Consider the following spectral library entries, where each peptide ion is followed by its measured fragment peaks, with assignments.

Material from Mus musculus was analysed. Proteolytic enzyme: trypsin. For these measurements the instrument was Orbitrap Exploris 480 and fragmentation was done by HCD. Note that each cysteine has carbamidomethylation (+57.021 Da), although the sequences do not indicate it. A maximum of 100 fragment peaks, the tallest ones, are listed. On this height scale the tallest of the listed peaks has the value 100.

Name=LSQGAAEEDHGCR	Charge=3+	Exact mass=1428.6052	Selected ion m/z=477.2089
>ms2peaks
110.071 | 18.3 <Imm-H>
112.087 | 3.8 <Imm-R-17>
115.087 | 4.8 <internal AA-28>
122.385 | 3.0
125.108 | 6.7
129.066 | 17.1 <internal GA>
129.102 | 5.1
141.066 | 2.7
143.082 | 5.8 <internal AA>
155.082 | 6.9
155.118 | 11.5
158.093 | 3.4 <y(1)-17>
168.077 | 3.3 <y(2)(2+)>
169.060 | 5.4
173.092 | 6.6 <internal AE-28>
173.128 | 46.6 <a(2)>
175.119 | 10.7 <y(1)>
181.061 | 14.7
183.113 | 4.4 <b(2)-18>
186.088 | 8.5 <internal QG>
198.087 | 4.0 <internal SQ-18>
199.072 | 4.4
200.103 | 13.1 <internal GAA>
201.087 | 18.2 <internal AE>
201.123 | 20.5 <b(2)>
212.103 | 5.8
216.098 | 22.4 <internal SQ>
227.795 | 6.9
238.081 | 4.4
239.114 | 5.2
240.097 | 7.3
256.093 | 4.9
257.125 | 8.0 <internal QGA>
265.118 | 20.3 <y(4)(2+)>
267.108 | 3.0
273.120 | 17.8 <internal SQG>
283.106 | 3.3
283.141 | 12.5
291.110 | 2.9
299.135 | 4.3
309.118 | 4.1
310.152 | 3.6
311.136 | 10.6
311.175 | 4.3 <b(3)-18>
322.632 | 12.2 <y(5)(2+)>
329.146 | 4.9 <internal GAAE>
335.149 | 7.2 <y(2)>
344.157 | 3.7 <internal SQGA>
356.114 | 3.2
374.120 | 2.7 <internal EED>
378.149 | 11.7 <y(6)-18(2+)>
387.153 | 14.5 <y(6)(2+)>
392.171 | 49.2 <y(3)>
394.169 | 2.6
398.499 | 3.8
404.499 | 33.6
415.197 | 3.1
418.160 | 7.4
418.489 | 4.0
433.666 | 5.8
442.669 | 31.6 <y(7)-18(2+)>
445.158 | 3.1 <internal AEED>
451.675 | 27.2 <y(7)(2+)>
469.187 | 9.0
487.193 | 60.5 <y(8)(2+)>
512.208 | 4.9 <y(4)-17>
513.708 | 4.3 <y(9)-18(2+)>
522.711 | 21.3 <y(9)(2+)>
529.229 | 100.0 <y(4)>
529.332 | 3.3
533.704 | 3.2
542.217 | 7.7 <y(10)-18(2+)>
551.221 | 63.3 <y(10)(2+)>
597.241 | 3.8
597.735 | 12.8
606.246 | 25.5 <y(11)-18(2+)>
606.740 | 55.4 <y(11)-17(2+)>
615.258 | 4.3 <y(11)(2+)>
623.728 | 2.7
626.249 | 2.7 <y(5)-18>
627.246 | 4.2
632.244 | 12.9
641.249 | 3.9
644.256 | 39.6 <y(5)>
646.252 | 2.8
658.772 | 7.6 <y(12)(2+)>
682.279 | 2.9
683.264 | 7.7
687.364 | 2.9
710.277 | 3.2
755.291 | 7.5 <y(6)-18>
756.284 | 3.7
773.299 | 52.7 <y(6)>
884.333 | 8.3 <y(7)-18>
902.341 | 43.8 <y(7)>
955.363 | 3.7 <y(8)-18>
973.379 | 43.1 <y(8)>
1044.416 | 11.1 <y(9)>
1084.405 | 4.2 <y(10)-17>
1101.437 | 40.1 <y(10)>
END
Match probability: 0.99

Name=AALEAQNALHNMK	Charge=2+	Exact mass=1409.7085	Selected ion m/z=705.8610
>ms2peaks
110.071 | 5.7 <Imm-H>
115.086 | 7.7 <a(2)>
129.102 | 16.6 <y(1)-18>
130.086 | 6.6 <y(1)-17>
136.075 | 9.5
143.081 | 11.3 <b(2)>
147.113 | 21.6 <y(1)>
157.133 | 4.5
175.119 | 1.8
183.077 | 1.9
185.128 | 6.4
185.164 | 3.9
200.102 | 2.5
200.139 | 5.9
201.087 | 2.0
211.144 | 6.4
213.159 | 10.3
215.139 | 5.4
218.150 | 30.8
235.107 | 1.5
243.134 | 13.6
249.159 | 30.8
252.108 | 5.1
256.165 | 16.1 <b(3)>
272.124 | 2.8
277.154 | 82.4
278.154 | 4.4 <y(2)>
284.196 | 9.0
303.171 | 1.8
314.175 | 6.4
326.243 | 4.8
331.235 | 55.3
343.161 | 3.1
348.191 | 12.0
357.214 | 3.9 <a(4)>
375.170 | 2.3 <y(3)-17>
376.223 | 100.0
383.149 | 1.8 <internal HNM>
385.210 | 7.8 <b(4)>
390.239 | 3.0
392.195 | 11.0 <y(3)>
397.280 | 5.3
402.238 | 3.1
411.221 | 1.6
419.264 | 6.0
428.253 | 1.6 <a(5)>
430.302 | 46.1
433.279 | 3.7
436.230 | 3.0 <internal NALH>
447.260 | 19.2
456.244 | 3.0 <b(5)>
461.308 | 10.5
469.731 | 2.5 <y(8)-17(2+)>
489.307 | 26.3
496.229 | 2.8 <internal LHNM>
511.245 | 2.2 <y(4)-18>
512.230 | 3.6 <y(4)-17>
513.759 | 4.1 <y(9)(2+)>
515.320 | 4.7
529.254 | 22.3 <y(4)>
532.348 | 7.1
543.386 | 4.9
550.271 | 2.5
560.345 | 10.5
560.766 | 2.1
569.276 | 3.0 <y(10)-18(2+)>
578.277 | 3.6 <y(10)(2+)>
607.299 | 2.0
627.311 | 1.6
634.822 | 3.1 <y(11)(2+)>
635.325 | 6.5
642.338 | 9.9 <y(5)>
661.307 | 2.6
678.336 | 1.7
681.320 | 2.2 <b(7)-17>
688.313 | 1.8
697.345 | 2.3 <precursor-17(2+)>
713.375 | 8.9 <y(6)>
749.369 | 3.0
764.369 | 1.6
769.387 | 2.1 <b(8)>
810.388 | 3.4 <y(7)-17>
811.405 | 1.9
827.417 | 15.5 <y(7)>
878.427 | 2.0
880.402 | 2.3
921.432 | 1.7
937.464 | 2.8
938.451 | 10.4 <y(8)-17>
955.475 | 9.1 <y(8)>
991.490 | 2.6
992.475 | 1.9
1009.486 | 6.7 <y(9)-17>
1019.529 | 1.6 <b(10)>
1026.514 | 22.8 <y(9)>
1133.569 | 1.7 <b(11)>
1137.543 | 3.2 <y(10)-18>
1138.541 | 4.8
1155.556 | 13.0 <y(10)>
1268.645 | 2.8 <y(11)>
END
Match probability: 0.99